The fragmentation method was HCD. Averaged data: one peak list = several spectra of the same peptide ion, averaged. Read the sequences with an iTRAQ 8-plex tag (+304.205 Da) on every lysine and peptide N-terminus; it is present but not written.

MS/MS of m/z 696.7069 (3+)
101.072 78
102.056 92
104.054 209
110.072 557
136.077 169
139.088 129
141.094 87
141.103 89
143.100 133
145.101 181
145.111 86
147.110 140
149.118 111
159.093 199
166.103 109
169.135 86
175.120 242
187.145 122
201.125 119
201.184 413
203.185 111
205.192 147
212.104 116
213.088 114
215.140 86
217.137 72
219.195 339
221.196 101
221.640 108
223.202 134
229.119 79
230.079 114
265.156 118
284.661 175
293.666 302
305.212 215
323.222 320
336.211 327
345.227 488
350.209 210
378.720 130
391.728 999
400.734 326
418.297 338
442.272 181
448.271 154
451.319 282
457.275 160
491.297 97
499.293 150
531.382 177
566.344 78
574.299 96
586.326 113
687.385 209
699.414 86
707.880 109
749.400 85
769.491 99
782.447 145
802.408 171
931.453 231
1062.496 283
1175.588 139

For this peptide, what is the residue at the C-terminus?
It is arginine (R).

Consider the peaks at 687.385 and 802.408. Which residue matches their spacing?
A residue mass of 115.027, that of aspartate (D), matches the observed gap of 115.023.

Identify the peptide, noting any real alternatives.
HSGITLLMEDLNDGLR
Reliability: firm
Next best: -

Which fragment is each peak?
102.056 imm(E); 104.054 imm(M); 110.072 imm(H); 175.120 y1; 187.145 int(IT-CO); 201.125 int(DL-CO); 215.140 int(IT); 221.640 b1++; 229.119 int(DL); 230.079 int(ND); 265.156 b2++; 284.661 b3-H2O++; 293.666 b3++; 305.212 intact tag; 345.227 y3; 350.209 b4++; 391.728 b5-H2O++; 400.734 b5++; 442.272 b1; 448.271 b6-H2O++; 457.275 b6++; 574.299 y5; 586.326 b3; 687.385 y6; 699.414 b4; 782.447 b5-H2O; 802.408 y7; 931.453 y8; 1062.496 y9; 1175.588 y10

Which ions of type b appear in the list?
b1, b2, b3, b4, b5 and b6.

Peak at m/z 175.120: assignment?
Peak at m/z 175.120, assigned y1: the last residue (R), charge 1+.